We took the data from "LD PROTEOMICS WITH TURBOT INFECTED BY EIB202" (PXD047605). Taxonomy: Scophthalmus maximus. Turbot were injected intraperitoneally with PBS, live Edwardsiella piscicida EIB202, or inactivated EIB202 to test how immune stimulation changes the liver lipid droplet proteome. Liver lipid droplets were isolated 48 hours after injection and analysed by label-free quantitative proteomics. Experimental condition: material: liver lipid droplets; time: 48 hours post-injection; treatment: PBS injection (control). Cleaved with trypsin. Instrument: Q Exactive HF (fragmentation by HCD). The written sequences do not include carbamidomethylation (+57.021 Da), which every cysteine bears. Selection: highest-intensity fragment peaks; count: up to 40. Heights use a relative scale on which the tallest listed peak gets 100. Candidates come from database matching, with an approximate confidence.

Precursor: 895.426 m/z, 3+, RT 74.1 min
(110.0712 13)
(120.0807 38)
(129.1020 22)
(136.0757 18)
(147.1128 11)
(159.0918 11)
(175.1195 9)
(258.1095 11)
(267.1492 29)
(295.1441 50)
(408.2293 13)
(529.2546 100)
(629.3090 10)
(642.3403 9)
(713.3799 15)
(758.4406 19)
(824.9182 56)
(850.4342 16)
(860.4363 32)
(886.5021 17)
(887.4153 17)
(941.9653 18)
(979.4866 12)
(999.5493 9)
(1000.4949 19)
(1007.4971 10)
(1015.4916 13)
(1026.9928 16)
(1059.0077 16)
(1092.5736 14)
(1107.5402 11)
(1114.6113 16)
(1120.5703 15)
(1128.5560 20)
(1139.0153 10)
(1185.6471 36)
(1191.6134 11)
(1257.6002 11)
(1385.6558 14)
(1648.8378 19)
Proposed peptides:
1. FFLCSM(ox)YAPVCTVLEHAIPPCR | 90%
Modifications: oxidation on M6 | Intensity explained: 63% | Bonds covered: 15 of 21 | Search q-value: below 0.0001 | Order not fixed by the main ion series: P9-T12, P19-C21
Ion assignments: 175.1195 y1; 529.2546 y4; 642.3403 y5; 713.3799 y6; 850.4342 y7; 979.4866 y8; 1092.5736 y9; 1191.6134 y10; 1648.8378 y14; 824.9182 y14^2+; 860.4363 y15^2+; 941.9653 y16^2+; 1015.4916 y17^2+; 1059.0077 y18^2+; 1139.0153 y19^2+; 295.1441 b2; 408.2293 b3; 267.1492 a2; 110.0712 imm(H); 120.0807 imm(F); 136.0757 imm(Y)
Further peaks fit a co-eluting peptide: KLEAESNDLQEQIADLQAQIADLK, 3+, precursor 895.13. Ions: 147.1128 y1; 758.4406 y7; 886.5021 y8; 887.4153 b8; 1000.4949 b9; 1114.6113 y10; 1128.5560 b10; 1185.6471 y11; 1257.6002 b11; 1385.6558 b12